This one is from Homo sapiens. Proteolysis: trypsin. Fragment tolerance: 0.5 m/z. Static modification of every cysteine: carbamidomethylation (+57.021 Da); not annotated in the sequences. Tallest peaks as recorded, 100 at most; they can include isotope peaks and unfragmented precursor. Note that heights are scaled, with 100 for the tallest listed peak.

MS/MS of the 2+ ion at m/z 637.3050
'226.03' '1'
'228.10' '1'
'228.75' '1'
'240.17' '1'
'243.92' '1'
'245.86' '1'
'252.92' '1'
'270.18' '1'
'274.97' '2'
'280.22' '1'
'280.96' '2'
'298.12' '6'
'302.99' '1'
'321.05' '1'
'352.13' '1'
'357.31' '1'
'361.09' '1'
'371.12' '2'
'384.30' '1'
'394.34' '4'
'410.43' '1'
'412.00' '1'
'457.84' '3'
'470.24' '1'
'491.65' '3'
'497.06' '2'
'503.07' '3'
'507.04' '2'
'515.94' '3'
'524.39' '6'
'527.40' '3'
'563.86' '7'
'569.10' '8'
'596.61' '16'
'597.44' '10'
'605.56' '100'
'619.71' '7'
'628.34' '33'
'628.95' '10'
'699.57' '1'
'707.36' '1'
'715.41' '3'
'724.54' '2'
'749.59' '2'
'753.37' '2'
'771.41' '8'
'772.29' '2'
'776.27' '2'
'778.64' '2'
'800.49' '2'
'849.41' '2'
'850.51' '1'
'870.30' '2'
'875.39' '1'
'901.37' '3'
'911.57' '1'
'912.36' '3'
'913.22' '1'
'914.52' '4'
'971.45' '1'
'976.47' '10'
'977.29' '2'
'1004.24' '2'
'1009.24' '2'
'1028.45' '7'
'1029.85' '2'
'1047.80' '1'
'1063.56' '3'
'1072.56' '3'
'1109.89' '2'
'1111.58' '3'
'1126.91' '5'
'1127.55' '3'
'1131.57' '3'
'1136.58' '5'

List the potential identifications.
HCNM[+15.9949]VLE[+14.0157]NVK
Certainty: 90%
Next best: none close

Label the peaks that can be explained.
b2 = 298.12, y9 2+ = 569.10, p-H2O 2+ = 628.34, y6 = 715.41, b6 = 771.41, b6 iso1 = 772.29, b7 = 914.52, y8 = 976.47, y8 iso1 = 977.29, b8 = 1028.45, b9 = 1127.55, y9 = 1136.58

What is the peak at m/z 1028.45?
m/z 1028.45 is assigned as b8, that is, the first 8 residues (HCNMVLEN), charge 1+.